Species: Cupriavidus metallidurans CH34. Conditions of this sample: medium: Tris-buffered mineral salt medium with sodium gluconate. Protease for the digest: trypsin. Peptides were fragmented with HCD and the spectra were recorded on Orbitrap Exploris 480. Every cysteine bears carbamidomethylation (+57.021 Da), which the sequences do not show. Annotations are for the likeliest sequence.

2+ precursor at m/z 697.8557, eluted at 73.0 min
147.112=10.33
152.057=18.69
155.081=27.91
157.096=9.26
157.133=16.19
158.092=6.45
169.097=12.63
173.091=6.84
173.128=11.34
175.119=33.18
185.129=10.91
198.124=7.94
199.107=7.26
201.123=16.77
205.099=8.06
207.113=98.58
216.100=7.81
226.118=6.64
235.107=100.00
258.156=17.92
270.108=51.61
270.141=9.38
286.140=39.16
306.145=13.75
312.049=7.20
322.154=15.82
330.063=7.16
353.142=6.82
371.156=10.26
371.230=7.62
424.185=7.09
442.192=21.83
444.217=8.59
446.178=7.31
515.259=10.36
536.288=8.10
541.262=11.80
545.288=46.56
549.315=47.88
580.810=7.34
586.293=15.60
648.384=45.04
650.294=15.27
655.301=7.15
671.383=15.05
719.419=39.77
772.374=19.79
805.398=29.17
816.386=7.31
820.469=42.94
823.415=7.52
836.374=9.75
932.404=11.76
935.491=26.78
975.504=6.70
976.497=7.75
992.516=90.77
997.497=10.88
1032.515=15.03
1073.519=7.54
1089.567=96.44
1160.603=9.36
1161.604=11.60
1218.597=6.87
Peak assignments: [(175.119, "y1 +R"), (549.315, "y4 +FQV"), (648.384, "y5 +V"), (719.419, "y6 +A"), (820.469, "y7 +T"), (935.491, "y8 +D"), (992.516, "y9 +G"), (1089.567, "y10 +P"), (545.288, "y10^2+"), (1160.603, "y11 +A"), (580.810, "y11^2+"), (235.107, "b2 +AY"), (306.145, "b3 +A"), (158.092, "y1-NH3"), (536.288, "y10-H2O^2+"), (207.113, "a2"), (155.081, "internal PG"), (169.097, "internal AP"), (173.091, "internal TA"), (226.118, "internal APG"), (270.108, "internal PGD"), (371.156, "internal PGDT"), (442.192, "internal PGDTA"), (541.262, "internal PGDTAV"), (1161.604, "y11 isotope")]
First choice: AYAPGDTAVFQVR
Match probability: 0.99
Elemental formula: C63H95N17O19
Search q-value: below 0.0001
Organism: Cupriavidus metallidurans